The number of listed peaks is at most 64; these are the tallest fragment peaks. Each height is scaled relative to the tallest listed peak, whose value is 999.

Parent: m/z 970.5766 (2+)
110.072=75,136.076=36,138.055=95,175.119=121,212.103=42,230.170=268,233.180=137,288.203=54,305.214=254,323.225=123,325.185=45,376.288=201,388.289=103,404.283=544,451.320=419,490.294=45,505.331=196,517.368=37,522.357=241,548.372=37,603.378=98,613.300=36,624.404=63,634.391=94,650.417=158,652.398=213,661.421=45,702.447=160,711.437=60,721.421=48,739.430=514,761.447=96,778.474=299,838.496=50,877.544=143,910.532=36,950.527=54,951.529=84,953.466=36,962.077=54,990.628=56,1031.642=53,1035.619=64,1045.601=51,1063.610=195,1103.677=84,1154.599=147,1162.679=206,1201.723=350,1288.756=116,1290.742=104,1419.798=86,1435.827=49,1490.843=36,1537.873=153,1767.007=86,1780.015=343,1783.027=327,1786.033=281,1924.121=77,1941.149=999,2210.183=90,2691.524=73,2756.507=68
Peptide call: (+304.21)-VTFSPNLVQQAK(+304.21) - 99%
Formula: C76[13C]14H148N18[15N]4O24 | Monoisotopic mass: 1939.1388 Da | Precursor error: -0.1 ppm | Cleavages seen: 10 of 11 | From protein: Inter-alpha-trypsin inhibitor heavy chain H5 (ITIH5, A0A9F2R0T4) | Protein's organism: Python bivittatus | Observed mass: 1939.139 Da
Annotated peaks: int(PN) = 212.10 | whole tag = 305.21 | int(PNL) = 325.19 | a1 = 376.29 | b1 = 404.28 | y1 = 451.32 | b2 = 505.33 | y2 = 522.36 | a3 = 624.40 | b3-H2O = 634.39 | y3 = 650.42 | b3 = 652.40 | a4 = 711.44 | b4-H2O = 721.42 | b4 = 739.43 | y4-NH3 = 761.45 | y4 = 778.47 | y5 = 877.54 | b6 = 950.53 | y6 = 990.63 | a7 = 1035.62 | b7-H2O = 1045.60 | b7 = 1063.61 | b8 = 1162.68 | y8 = 1201.72 | y9 = 1288.76 | b9 = 1290.74 | y10 = 1435.83

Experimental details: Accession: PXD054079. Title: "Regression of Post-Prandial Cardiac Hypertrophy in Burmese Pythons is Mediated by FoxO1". The sample originates from Python bivittatus. Recorded for this sample: material: heart ventricle tissue; mixed: pooled feeding timepoints (TMT multiplex). Protease used: trypsin. The mass spectrometer was Q Exactive HF-X. Multiply charged fragments may be listed at their singly charged m/z, since the data were charge-deconvoluted.